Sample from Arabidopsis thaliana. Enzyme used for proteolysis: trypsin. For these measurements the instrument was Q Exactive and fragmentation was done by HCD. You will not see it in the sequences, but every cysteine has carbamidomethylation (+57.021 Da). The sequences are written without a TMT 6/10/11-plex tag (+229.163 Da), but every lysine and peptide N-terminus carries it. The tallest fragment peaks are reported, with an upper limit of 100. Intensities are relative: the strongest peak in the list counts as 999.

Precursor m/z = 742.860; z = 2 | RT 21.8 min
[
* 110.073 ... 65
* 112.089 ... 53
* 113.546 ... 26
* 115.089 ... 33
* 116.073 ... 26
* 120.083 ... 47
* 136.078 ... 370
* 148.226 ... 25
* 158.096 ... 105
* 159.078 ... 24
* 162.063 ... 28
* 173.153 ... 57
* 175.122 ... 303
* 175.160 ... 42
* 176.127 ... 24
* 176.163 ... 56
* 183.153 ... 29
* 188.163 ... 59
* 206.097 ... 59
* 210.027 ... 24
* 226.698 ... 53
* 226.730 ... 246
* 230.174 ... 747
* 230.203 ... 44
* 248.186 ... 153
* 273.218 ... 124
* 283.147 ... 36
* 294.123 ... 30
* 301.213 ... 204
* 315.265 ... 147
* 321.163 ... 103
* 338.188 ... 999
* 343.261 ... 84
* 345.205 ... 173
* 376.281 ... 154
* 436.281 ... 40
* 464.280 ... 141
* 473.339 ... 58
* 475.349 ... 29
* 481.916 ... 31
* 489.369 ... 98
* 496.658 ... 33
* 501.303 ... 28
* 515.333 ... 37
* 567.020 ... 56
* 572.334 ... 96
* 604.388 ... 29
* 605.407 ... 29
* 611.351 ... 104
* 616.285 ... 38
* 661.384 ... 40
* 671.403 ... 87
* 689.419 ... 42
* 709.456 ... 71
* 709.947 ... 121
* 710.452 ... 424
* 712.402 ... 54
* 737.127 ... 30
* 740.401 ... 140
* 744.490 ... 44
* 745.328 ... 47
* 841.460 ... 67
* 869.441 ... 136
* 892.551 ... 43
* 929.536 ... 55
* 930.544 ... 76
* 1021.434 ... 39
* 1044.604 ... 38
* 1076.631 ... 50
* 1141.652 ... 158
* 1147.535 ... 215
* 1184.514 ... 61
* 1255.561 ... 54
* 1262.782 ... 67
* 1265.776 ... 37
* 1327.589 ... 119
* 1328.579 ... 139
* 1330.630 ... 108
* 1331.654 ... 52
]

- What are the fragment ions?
  175.122 [y1], 338.188 [y2], 616.285 [y4], 745.328 [y5], 1184.514 [y8], 301.213 [b1], 464.280 [b2], 611.351 [b3], 740.401 [b4], 869.441 [b5], 1147.535 [b7], 158.096 [y1-17], 321.163 [y2-17], 273.218 [a1], 436.281 [a2], 712.402 [a4], 112.089 [imm(R-17)], 120.083 [imm(F)], 136.078 [imm(Y)], 230.174 [whole tag], 176.127 [y1 13C]

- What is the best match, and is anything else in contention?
  - AYFEEYDYR	99%

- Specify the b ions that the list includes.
  b1, b2, b3, b4, b5 and b7.

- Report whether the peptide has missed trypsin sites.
  None present.